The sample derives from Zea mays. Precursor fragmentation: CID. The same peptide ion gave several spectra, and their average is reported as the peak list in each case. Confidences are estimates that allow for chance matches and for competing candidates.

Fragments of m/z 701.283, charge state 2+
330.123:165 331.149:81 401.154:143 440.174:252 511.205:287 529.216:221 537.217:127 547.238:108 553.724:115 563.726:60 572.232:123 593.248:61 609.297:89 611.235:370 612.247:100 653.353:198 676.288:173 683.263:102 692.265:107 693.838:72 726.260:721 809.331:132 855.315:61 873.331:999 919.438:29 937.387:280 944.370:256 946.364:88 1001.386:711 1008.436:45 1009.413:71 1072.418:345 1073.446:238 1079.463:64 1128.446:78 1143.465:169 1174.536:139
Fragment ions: 330.123 -> b(3), 401.154 -> b(4), 440.174 -> b(5)-18, 511.205 -> b(6)-18, 529.216 -> b(6), 547.238 -> y(5)-64, 563.726 -> y(11)-17^2, 572.232 -> y(11)^2, 611.235 -> y(5), 612.247 -> y(5) isotope, 676.288 -> b(7), 692.265 -> precursor-18^2, 726.260 -> y(6), 809.331 -> y(7)-64, 855.315 -> y(7)-18, 873.331 -> y(7), 937.387 -> y(9)-64, 944.370 -> y(8), 1001.386 -> y(9), 1008.436 -> y(10)-64, 1072.418 -> y(10), 1079.463 -> y(11)-64, 1143.465 -> y(11)
Likeliest peptide: EEAAGAFDSDM[+15.9949]SR, 0.99
Modifications: oxidation on M11; Bonds covered: 7 of 12; Residues whose order the peaks leave open: S9-R13